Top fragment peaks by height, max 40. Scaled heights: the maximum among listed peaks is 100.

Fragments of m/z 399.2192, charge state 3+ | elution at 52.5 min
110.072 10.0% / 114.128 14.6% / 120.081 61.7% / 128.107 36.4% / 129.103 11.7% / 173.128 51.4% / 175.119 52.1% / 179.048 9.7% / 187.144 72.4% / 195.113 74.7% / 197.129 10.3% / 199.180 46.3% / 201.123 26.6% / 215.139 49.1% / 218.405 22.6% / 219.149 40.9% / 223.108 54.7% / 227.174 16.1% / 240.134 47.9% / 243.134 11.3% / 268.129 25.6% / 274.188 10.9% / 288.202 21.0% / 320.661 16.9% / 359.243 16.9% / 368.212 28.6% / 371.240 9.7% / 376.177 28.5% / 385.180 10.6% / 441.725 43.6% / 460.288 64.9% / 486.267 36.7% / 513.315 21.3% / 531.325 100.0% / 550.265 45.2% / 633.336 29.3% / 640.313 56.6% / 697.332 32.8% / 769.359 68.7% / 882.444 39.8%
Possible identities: {"VTLLEGDH(cam)VR": "55%", "VTLLEGD(cam)HVR": "20%", "anything else": "25%"}
Precursor neutral mass: 1194.636 Da
Peak assignments (best match):
ion	m/z
immonium H	110.072
a2	173.128
y1	175.119
b2	201.123
y2	274.188
y5²⁺	320.661
y6-H2O²⁺	376.177
y6²⁺	385.180
y7²⁺	441.725
y5	640.313
y6	769.359
y7	882.444

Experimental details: The sample was prepared from Homo sapiens. Proteins were cut into peptides with trypsin. Spectra from Q Exactive HF, fragmentation method HCD.